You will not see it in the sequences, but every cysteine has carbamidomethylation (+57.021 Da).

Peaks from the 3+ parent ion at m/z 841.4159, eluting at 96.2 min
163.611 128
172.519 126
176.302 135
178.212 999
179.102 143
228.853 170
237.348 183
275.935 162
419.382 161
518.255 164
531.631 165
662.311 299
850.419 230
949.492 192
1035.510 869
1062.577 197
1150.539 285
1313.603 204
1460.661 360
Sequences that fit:
#1 AK(+114.04)AFGFNVLFYDPYLSDGVER - 90%
Mods: a diglycine remnant of ubiquitin on K2
Mass error: -0.8 ppm
Explained intensity: 54%
Backbone bonds with an ion: 7 of 20
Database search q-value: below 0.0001
Source protein: C-terminal-binding protein 1 (CTBP1, Q13363)
Precursor neutral mass: 2521.226 Da
Annotated peaks: 662.311: y6+; 1035.510: y9+ +PYL; 518.255: y9++; 1150.539: y10+ +D; 1313.603: y11+ +Y; 1460.661: y12+ +F; 850.419: b7+; 949.492: b8+ +V; 1062.577: b9+ +L

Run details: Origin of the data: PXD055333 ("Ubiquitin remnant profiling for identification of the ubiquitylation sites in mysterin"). Source organism: Homo sapiens. Enzyme: trypsin. The measurements used Orbitrap Fusion Lumos as the mass spectrometer and HCD for fragmentation.